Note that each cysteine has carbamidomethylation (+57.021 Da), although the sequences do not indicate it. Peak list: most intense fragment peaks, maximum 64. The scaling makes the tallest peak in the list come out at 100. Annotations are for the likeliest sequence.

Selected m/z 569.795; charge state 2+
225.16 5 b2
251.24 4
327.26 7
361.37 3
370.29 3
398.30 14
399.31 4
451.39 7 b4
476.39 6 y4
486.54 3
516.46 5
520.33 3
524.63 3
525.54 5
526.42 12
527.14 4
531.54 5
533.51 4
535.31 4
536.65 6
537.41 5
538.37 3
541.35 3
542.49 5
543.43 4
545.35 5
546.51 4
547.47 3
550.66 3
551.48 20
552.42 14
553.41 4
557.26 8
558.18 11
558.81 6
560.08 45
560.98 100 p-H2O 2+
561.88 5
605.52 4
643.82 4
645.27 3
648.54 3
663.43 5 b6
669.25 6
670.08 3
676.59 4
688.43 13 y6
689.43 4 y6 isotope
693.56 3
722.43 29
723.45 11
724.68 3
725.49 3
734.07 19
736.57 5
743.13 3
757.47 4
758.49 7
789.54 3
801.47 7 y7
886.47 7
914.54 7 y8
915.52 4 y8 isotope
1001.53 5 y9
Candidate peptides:
- HSILPDQSNK (99%)
Molecular formula: C48H79N15O17
Calculated mass: 1137.5778 Da
Bond coverage: 5 of 9
Source protein: Arrestin C-terminal-like domain-containing protein (A0A8W8KX91)
Measured neutral mass: 1137.575 Da

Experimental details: Taxon: Magallana gigas. Experimental condition: material: gill mitochondria; extract: phosphoprotein-enriched mitochondrial proteins. Digestion: trypsin. Low-resolution MS/MS; allow 0.5 m/z on fragment masses.